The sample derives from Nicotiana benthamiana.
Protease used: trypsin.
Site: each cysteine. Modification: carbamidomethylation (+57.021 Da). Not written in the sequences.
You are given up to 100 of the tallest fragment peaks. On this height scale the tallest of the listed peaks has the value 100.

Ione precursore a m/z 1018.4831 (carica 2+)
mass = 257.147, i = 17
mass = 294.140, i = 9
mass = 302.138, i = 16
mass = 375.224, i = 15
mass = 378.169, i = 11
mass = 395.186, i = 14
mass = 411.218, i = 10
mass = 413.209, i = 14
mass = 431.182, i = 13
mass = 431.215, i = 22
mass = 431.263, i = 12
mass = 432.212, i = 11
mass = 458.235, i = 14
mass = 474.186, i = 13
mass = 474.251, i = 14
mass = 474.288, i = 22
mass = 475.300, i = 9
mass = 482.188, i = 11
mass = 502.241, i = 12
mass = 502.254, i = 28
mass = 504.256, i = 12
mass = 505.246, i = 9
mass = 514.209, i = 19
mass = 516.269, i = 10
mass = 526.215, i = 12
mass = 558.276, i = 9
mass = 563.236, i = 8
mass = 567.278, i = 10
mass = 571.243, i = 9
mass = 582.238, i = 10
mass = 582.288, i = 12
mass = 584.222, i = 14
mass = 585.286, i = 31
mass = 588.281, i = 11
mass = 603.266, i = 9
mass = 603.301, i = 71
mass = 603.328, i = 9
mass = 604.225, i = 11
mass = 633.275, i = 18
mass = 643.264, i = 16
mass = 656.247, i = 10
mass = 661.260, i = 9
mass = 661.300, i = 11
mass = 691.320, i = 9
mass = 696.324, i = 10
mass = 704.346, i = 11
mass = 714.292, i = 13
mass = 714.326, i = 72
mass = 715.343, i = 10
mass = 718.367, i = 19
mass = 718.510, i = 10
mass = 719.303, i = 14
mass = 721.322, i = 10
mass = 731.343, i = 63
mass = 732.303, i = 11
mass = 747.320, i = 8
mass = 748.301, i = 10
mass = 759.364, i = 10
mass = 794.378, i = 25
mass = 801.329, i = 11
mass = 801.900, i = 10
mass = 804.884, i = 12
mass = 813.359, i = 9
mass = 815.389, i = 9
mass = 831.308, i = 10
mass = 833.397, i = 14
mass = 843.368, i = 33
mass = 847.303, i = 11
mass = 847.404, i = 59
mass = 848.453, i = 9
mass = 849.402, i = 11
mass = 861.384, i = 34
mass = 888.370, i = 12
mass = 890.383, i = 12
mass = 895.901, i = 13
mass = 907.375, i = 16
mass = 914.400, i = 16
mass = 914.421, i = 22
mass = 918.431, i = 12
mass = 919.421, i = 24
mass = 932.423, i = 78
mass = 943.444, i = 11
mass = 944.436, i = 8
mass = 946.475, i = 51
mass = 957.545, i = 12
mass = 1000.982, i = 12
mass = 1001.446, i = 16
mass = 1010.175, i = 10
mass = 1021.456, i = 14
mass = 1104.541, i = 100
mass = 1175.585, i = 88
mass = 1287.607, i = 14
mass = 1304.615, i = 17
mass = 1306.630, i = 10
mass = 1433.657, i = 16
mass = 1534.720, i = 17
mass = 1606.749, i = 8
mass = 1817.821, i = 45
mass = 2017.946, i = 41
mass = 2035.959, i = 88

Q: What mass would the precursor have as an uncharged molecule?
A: M = (m/z − 1.00728) × 2 = 2034.952 Da.

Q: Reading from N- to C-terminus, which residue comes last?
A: The residue is lysine (K).

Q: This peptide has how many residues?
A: Residues: 19.

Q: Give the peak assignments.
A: 302.138 -> int. TEA, 375.224 -> y3, 413.209 -> b4-H2O, 431.215 -> b4, 474.288 -> y4, 502.254 -> b5, 585.286 -> b6-H2O, 603.301 -> b6, 603.328 -> y5, 714.326 -> b7-H2O, 718.367 -> y6, 794.378 -> y15-H2O++, 843.368 -> b8-H2O, 847.404 -> y7, 861.384 -> b8, 914.400 -> b9-H2O, 918.431 -> y17++, 932.423 -> b9, 946.475 -> y8, 1001.446 -> b10-H2O, 1104.541 -> y10, 1175.585 -> y11, 1287.607 -> y12-NH3, 1304.615 -> y12, 1433.657 -> y13, 1534.720 -> y14, 1817.821 -> y17-H2O, 2035.959 -> p

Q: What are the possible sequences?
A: SITEATEEASAVEDEVEVK [secure]